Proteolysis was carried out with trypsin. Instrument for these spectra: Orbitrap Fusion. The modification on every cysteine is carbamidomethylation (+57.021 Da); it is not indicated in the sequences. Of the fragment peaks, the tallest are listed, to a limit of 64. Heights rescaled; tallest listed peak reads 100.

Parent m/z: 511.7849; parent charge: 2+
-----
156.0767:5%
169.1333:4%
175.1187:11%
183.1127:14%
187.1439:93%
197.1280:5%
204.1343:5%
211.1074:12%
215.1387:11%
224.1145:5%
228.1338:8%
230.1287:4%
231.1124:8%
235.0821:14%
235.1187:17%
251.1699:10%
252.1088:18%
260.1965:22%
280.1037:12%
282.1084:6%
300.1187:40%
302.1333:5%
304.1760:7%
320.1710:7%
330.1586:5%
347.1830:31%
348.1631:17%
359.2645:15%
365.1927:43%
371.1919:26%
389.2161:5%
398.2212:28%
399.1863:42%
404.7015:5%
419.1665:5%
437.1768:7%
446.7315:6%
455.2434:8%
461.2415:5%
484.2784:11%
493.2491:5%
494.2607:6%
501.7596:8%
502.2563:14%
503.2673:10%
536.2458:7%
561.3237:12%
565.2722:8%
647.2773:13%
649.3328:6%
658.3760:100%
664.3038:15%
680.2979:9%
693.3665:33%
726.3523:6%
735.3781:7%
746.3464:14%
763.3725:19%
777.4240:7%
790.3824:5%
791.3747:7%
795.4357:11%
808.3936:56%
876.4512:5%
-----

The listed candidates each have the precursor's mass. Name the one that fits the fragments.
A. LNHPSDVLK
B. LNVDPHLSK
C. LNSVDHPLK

It's A: LNHPSDVLK. Matched b and y ions by option: 12 for A, 6 for B and 7 for C.

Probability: 99%
Peaks accounted for:
211.1074 b2-NH3+
224.1145 int. NH-CO
228.1338 b2+
235.1187 int. HP
252.1088 int. NH
260.1965 y2+
282.1084 int. PSD-H2O
300.1187 int. PSD
302.1333 int. SDV
347.1830 b3-H2O+
348.1631 b3-NH3+
359.2645 y3+
365.1927 b3+
389.2161 y7-H2O++
398.2212 y7++
399.1863 int. PSDV
437.1768 int. HPSD
446.7315 y8-NH3++
455.2434 y8++
503.2673 parent-NH3++
561.3237 y5+
647.2773 b6-NH3+
658.3760 y6+
664.3038 b6+
735.3781 a7+
746.3464 b7-NH3+
763.3725 b7+
777.4240 y7-H2O+
795.4357 y7+
876.4512 b8+